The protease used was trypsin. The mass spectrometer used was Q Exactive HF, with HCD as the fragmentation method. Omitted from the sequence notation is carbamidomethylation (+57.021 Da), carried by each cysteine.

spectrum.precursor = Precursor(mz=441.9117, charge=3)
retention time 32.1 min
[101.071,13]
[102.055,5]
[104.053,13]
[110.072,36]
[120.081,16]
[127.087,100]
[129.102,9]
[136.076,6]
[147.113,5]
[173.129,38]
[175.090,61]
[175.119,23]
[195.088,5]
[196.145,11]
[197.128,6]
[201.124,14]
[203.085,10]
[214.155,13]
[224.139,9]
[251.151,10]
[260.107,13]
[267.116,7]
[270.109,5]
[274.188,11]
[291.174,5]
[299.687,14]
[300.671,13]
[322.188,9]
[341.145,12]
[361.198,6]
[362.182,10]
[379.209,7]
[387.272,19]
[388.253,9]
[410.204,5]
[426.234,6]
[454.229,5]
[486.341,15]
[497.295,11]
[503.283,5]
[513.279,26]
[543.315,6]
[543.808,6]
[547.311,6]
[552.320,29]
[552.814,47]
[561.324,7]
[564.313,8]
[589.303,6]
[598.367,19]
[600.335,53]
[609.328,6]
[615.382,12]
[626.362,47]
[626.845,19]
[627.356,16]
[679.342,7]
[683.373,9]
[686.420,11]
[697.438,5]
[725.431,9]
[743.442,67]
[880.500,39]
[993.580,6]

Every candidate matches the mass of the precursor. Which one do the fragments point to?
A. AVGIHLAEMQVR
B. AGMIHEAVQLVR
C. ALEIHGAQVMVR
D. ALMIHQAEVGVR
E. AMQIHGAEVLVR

E

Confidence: high, 99%
Ions assigned:
immonium Q	101.071
immonium E	102.055
immonium M	104.053
immonium H	110.072
a2	175.090
y1	175.119
int(HG)	195.088
b2	203.085
int(IH)	251.151
int(MQ)	260.107
y2	274.188
int(QIH)	379.209
y3	387.272
y4	486.341
y9++	497.295
y10-H2O++	552.320
y10-NH3++	552.814
y10++	561.324
y5	615.382
y11++	626.845
y6	686.420
y7-H2O	725.431
y7	743.442
y8	880.500
y9	993.580